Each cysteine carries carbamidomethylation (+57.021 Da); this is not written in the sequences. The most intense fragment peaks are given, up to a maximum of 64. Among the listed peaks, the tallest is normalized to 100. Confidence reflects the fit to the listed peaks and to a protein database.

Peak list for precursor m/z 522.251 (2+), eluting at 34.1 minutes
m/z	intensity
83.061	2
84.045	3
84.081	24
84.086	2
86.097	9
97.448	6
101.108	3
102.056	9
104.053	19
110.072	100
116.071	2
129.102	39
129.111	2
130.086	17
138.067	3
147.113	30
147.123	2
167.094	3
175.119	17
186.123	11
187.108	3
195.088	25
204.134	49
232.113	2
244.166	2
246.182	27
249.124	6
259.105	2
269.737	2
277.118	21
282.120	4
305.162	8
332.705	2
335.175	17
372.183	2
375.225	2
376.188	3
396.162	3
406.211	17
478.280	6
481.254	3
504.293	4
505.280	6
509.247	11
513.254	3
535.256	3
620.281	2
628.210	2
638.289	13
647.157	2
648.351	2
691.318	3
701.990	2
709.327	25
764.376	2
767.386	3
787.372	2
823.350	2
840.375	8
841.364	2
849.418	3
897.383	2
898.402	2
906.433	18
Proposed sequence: HGSNLEAMGK
Est. probability: 99%
Modified residues: none
Chemical formula: C42H70N14O15S
Theoretical neutral mass: 1042.4866 Da
Intensity explained: 76%
Backbone bonds with an ion: 9 of 9
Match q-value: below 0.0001
Residues the ladder does not order: none
Peak annotations:
83.061	2	none
84.045	3	Imm-E-H2O
84.081	24	Imm-K-NH3
84.086	2	none
86.097	9	Imm-L/I
97.448	6	none
101.108	3	Imm-K
102.056	9	Imm-E
104.053	19	Imm-M
110.072	100	Imm-H
116.071	2	none
129.102	39	y1-H2O
129.111	2	none
130.086	17	y1-NH3
138.067	3	none
147.113	30	y1
147.123	2	none
167.094	3	a2
175.119	17	none
186.123	11	y2-H2O
187.108	3	y2-NH3
195.088	25	b2
204.134	49	y2
232.113	2	none
244.166	2	none
246.182	27	none
249.124	6	none
259.105	2	int. GSN
269.737	2	none
277.118	21	none
282.120	4	b3
305.162	8	none
332.705	2	none
335.175	17	y3
372.183	2	none
375.225	2	none
376.188	3	none
396.162	3	b4
406.211	17	y4
478.280	6	none
481.254	3	a5
504.293	4	none
505.280	6	none
509.247	11	b5
513.254	3	none
535.256	3	y5
620.281	2	b6-H2O
628.210	2	none
638.289	13	b6
647.157	2	none
648.351	2	none
691.318	3	b7-H2O
701.990	2	none
709.327	25	b7
764.376	2	none
767.386	3	none
787.372	2	none
823.350	2	none
840.375	8	b8
841.364	2	none
849.418	3	y8
897.383	2	b9
898.402	2	none
906.433	18	y9

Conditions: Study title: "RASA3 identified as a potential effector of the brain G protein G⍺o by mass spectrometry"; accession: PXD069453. The sample analysed here came from Mus musculus. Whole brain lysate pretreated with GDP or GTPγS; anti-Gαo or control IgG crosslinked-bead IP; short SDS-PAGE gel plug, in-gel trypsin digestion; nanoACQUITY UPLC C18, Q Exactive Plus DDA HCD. Conditions of this sample: material: whole brain lysate immunoprecipitate; treatment: control IgG IP; extract: gel plug in-gel tryptic digest. The digesting enzyme was trypsin. Instrument = Q Exactive Plus; fragmentation = HCD.